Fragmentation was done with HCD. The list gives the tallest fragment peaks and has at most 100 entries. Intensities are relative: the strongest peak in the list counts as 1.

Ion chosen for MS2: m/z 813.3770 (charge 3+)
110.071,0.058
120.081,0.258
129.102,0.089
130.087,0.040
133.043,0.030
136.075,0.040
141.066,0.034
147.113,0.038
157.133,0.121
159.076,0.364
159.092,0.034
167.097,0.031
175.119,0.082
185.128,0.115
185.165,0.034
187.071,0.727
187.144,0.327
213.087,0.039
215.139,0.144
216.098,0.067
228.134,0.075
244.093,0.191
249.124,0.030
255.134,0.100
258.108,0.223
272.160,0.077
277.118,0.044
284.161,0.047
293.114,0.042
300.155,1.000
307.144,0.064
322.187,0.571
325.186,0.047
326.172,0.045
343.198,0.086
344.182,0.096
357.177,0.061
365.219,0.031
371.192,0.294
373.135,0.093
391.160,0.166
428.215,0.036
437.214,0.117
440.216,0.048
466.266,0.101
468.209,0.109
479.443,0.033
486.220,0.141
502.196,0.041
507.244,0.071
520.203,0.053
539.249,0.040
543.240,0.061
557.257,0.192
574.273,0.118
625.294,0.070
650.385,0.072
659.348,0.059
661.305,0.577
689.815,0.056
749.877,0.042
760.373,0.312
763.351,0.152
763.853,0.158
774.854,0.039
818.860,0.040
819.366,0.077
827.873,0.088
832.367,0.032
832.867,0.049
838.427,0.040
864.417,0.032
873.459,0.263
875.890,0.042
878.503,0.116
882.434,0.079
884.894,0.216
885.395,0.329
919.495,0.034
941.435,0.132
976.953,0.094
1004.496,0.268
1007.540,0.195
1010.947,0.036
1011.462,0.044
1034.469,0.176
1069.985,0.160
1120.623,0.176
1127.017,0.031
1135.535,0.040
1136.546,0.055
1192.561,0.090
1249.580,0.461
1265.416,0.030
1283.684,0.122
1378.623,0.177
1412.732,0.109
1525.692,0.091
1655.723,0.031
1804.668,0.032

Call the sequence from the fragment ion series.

Precursor m/z 813.3770, charge 3+, neutral mass 2437.109 Da.

y series, read from the C-terminus, starting from water plus a proton (19.018):
y1 175.119: +156.101 = R
y2 322.187: +147.068 = F
y3 437.214: +115.027 = D
y4 574.273: +137.059 = H
y5 661.305: +87.032 = S
y6 760.373: +99.068 = V
y7 873.459: +113.086 = L/I
y8 1004.496: +131.037 = M
y9 1135.535: +131.039 = M
y10 1192.561: +57.026 = G
y11 1249.580: +57.019 = G
y12 1378.623: +129.043 = E
y13 1525.692: +147.069 = F
Whole peptide (MH+) minus the last y ion: 912.42 = an unread stretch

b-ion series, N-terminus onward, starting at 1.007 (a proton):
b(n) 187.071: +186.064 = a mass that would fit W, or A + D, or E + G
b(n) 300.155: +113.084 = L/I
b(n) 371.192: +71.037 = A
b(n) 486.220: +115.028 = D
b(n) 557.257: +71.037 = A

Across the two ladders, b 557.257 to the complement of y 1525.692: 356.17 = an unread stretch

Reading, N- to C-terminus: [gap 186.064]LADA[gap 356.17]FEGGMMLVSHDFR (unresolved stretches are given as masses). Mass does not tell L from I, so L stands for either.

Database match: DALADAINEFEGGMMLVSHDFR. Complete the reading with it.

DA weighs 186.064, for the gap of 186.064.
INE weighs 356.170, for the gap of 356.17.
Calculated mass 2437.104 Da; observed 2437.109 Da.

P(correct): 99%
Marked peaks:
H immonium 110.071
F immonium 120.081
int AL-CO 157.133
a2 159.076
y1 175.119
int AL 185.128
b2 187.071
int NE-CO 216.098
int IN 228.134
int NE 244.093
int EF-CO 249.124
int ADA 258.108
a3 272.160
int EF 277.118
b3 300.155
y2 322.187
a4 343.198
int INE 357.177
b4 371.192
int NEF 391.160
int AINE 428.215
y3 437.214
b5-H2O 468.209
b5 486.220
int NEFE 520.203
b6-H2O 539.249
b6 557.257
y4 574.273
y11++ 625.294
y5 661.305
y12++ 689.815
y6 760.373
y13++ 763.351
y13++ M+1 763.853
y14-H2O++ 818.860
y14-H2O++ M+1 819.366
y14++ 827.873
y7 873.459
y15-H2O++ 875.890
y15++ 884.894
y15++ M+1 885.395
y16++ 941.435
y17++ 976.953
y8 1004.496
y18++ 1034.469
y19++ 1069.985
y9 1135.535
y9 M+1 1136.546
y10 1192.561
y11 1249.580
y12 1378.623
y13 1525.692